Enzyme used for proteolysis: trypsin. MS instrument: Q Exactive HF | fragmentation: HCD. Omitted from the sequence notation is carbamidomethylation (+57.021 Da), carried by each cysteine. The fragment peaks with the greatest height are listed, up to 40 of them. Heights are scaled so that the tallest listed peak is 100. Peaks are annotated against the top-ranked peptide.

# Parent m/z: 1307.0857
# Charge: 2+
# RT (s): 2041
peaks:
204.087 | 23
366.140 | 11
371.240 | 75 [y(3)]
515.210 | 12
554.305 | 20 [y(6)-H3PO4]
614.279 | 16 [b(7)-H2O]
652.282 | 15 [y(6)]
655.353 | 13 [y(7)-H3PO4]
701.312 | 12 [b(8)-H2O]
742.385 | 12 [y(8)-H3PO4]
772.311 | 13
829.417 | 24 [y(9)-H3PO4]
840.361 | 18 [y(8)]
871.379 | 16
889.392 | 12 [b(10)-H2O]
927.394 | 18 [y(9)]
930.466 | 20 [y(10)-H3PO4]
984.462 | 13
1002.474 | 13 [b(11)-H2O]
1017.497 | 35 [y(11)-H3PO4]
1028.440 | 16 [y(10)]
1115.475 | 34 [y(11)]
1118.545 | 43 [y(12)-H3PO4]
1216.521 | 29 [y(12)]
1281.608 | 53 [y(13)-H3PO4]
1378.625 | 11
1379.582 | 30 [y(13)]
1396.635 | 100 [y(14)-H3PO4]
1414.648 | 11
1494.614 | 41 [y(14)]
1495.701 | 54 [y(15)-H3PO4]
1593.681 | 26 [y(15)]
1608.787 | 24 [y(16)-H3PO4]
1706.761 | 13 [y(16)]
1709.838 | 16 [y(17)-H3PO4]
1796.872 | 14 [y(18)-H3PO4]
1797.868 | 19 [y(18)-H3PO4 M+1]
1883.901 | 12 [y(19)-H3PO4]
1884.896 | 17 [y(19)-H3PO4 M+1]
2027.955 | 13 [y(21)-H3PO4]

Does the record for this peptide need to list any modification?
Yes, report phosphorylation on S23.

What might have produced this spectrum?
VTGTEGSSSTLVDYTSTSSTGGS[+79.9663]PVR
Confidence: 0.99

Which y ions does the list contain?
y3, y6, y8, y9, y10, y11, y12, y13, y14, y15 and y16.

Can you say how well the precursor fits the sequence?
Compared with the calculated m/z (1307.0818), the error amounts to +3.0 ppm.

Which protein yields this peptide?
E3 ubiquitin-protein ligase RBBP6 (RBBP6, Q7Z6E9), residues 1255 to 1280.